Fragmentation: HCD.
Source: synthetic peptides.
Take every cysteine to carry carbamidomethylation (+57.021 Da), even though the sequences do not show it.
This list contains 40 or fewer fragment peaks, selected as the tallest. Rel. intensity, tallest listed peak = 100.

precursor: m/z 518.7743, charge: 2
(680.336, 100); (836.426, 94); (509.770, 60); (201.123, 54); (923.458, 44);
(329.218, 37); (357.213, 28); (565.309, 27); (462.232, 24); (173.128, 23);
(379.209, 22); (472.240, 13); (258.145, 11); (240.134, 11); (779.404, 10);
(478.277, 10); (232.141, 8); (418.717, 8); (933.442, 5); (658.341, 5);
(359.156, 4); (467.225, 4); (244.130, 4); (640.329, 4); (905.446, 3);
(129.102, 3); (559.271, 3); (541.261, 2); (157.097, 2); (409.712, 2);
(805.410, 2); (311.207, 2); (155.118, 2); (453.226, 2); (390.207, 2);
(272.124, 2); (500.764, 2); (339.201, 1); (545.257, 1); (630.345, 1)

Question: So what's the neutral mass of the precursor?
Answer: (m/z − 1.00728) × 2 = 1035.534 Da.

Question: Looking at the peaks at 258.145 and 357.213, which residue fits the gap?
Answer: For a gap of 99.068, the match is valine (V), with residue mass 99.068.

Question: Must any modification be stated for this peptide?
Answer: No.

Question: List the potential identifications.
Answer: LSGVDSVFGR [confident, 99%]

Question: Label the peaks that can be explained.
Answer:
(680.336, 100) [y6]; (836.426, 94) [y8]; (509.770, 60) [p-H2O++]; (201.123, 54) [b2]; (923.458, 44) [y9];
(329.218, 37) [a4]; (357.213, 28) [b4]; (565.309, 27) [y5]; (462.232, 24) [y9++]; (173.128, 23) [a2];
(379.209, 22) [y3]; (472.240, 13) [b5]; (258.145, 11) [b3]; (240.134, 11) [b3-H2O]; (779.404, 10) [y7];
(478.277, 10) [y4]; (232.141, 8) [y2]; (418.717, 8) [y8++]; (933.442, 5) [none]; (658.341, 5) [b7];
(359.156, 4) [SGVD internal]; (467.225, 4) [none]; (244.130, 4) [SGV internal]; (640.329, 4) [b7-H2O]; (905.446, 3) [y9-H2O];
(129.102, 3) [GV-CO internal]; (559.271, 3) [b6]; (541.261, 2) [b6-H2O]; (157.097, 2) [GV internal]; (409.712, 2) [y8-H2O++];
(805.410, 2) [b8]; (311.207, 2) [none]; (155.118, 2) [none]; (453.226, 2) [y9-H2O++]; (390.207, 2) [y7++];
(272.124, 2) [GVD internal]; (500.764, 2) [none]; (339.201, 1) [b4-H2O]; (545.257, 1) [none]; (630.345, 1) [a7]

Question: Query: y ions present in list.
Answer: y2, y3, y4, y5, y6, y7, y8 and y9.

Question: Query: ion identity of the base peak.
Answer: The annotation at m/z 680.336 is y6, which stands for the last 6 residues (DSVFGR), charge 1+.

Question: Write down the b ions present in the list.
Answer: b2, b3, b4, b5, b6, b7 and b8.